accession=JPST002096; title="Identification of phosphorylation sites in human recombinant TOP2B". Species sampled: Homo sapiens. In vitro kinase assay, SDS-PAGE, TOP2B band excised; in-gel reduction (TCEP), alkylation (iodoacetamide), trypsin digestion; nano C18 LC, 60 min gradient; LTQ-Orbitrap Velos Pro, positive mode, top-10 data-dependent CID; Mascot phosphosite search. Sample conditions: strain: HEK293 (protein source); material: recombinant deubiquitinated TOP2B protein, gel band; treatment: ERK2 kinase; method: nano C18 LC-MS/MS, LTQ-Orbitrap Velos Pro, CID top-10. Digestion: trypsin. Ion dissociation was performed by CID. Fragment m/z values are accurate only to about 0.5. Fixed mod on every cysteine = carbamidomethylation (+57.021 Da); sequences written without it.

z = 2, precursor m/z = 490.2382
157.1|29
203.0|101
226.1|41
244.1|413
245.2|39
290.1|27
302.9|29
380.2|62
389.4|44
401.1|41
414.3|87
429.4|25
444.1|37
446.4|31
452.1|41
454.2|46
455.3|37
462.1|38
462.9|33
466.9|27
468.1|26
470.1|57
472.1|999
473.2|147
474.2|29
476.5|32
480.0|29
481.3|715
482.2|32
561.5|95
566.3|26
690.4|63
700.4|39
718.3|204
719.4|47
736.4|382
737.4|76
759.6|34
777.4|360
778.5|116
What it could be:
1. SDSEFGIPK - very strong
Modifications: none
Mass error: -4.1 ppm
Backbone bonds with an ion: 5 of 8
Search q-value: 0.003
Source protein: DNA topoisomerase 2-beta (TOP2B, Q02880)
Position in protein: 1524-1532
Stretches of unproven order: S1-D2, G6-I7, P8-K9
Peaks accounted for:
203.0 b_2
226.1 y_2-H2O
244.1 y_2
290.1 b_3
389.4 y_7++
401.1 b_4-H2O
414.3 y_4
481.3 precursor-H2O++
561.5 y_5
566.3 b_5
690.4 y_6
718.3 b_7-H2O
719.4 b_7-H2O isotope
736.4 b_7
737.4 b_7 isotope
777.4 y_7
778.5 y_7 isotope